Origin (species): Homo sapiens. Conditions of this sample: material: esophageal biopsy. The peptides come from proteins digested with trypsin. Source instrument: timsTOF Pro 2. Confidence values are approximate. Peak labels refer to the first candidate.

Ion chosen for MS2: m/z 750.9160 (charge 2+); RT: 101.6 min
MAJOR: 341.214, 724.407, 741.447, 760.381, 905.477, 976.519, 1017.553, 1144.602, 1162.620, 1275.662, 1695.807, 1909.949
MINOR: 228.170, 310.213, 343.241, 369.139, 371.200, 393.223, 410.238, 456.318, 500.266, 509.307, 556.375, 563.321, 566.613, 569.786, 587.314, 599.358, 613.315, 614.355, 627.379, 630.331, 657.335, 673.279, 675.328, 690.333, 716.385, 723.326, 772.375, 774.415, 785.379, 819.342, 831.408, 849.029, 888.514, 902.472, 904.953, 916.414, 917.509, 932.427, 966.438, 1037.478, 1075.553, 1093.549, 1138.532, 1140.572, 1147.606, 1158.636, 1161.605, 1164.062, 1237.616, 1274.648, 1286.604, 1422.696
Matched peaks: y4 (456.318), b5 (613.315), y7 (741.447), b6 (760.381), y8 (888.514), y9 (1017.553), b10-H2O (1140.572), y11 (1274.648)
Peptide matches:
#1 LLEQEFADVIVKP (confidence 90%)
PTMs: none; Explained intensity: 12%; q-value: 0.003; Measured neutral mass: 1499.817 Da; Cleavage: one end was not made by the enzyme; Order not shown by the fragments: E3-Q4, A7-V9, I10-P13